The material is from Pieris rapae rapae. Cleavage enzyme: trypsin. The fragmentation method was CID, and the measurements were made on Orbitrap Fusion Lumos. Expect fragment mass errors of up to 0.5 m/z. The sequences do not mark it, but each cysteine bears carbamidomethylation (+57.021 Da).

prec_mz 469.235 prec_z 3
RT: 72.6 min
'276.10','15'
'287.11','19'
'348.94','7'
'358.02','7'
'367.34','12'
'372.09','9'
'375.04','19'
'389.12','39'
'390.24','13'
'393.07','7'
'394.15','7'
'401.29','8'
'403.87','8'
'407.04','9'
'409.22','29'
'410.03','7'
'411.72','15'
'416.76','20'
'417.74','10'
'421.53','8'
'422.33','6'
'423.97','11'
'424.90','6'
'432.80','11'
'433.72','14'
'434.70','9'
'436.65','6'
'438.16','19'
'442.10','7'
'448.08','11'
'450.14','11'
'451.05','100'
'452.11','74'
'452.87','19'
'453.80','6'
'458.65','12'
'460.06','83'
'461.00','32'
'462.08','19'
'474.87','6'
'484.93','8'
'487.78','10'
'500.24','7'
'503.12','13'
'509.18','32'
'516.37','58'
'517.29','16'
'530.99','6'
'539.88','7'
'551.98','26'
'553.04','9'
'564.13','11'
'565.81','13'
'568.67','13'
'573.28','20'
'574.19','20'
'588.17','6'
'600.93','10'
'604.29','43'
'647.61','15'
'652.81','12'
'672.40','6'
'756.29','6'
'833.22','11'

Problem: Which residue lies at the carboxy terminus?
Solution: Arginine [R].

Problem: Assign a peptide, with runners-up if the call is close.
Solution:
#1 GDMAGAACVLAITR | 0.99

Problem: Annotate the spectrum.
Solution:
276.10 → y2+
389.12 → y3+
460.06 → y4+
573.28 → y5+
672.40 → y6+
416.76 → y7++
487.78 → y9++
516.37 → y10++
551.98 → y11++
375.04 → b4+
503.12 → b6+
833.22 → b9+
509.18 → b11++
565.81 → b12++
442.10 → y4-H2O+
500.24 → b11-H2O++
390.24 → y3+ isotope
461.00 → y4+ isotope

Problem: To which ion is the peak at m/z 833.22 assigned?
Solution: Assignment for m/z 833.22: b9+, i.e. the first 9 residues (GDMAGAACV), charge 1+.

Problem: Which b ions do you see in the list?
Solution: b4, b6, b9, b11 and b12.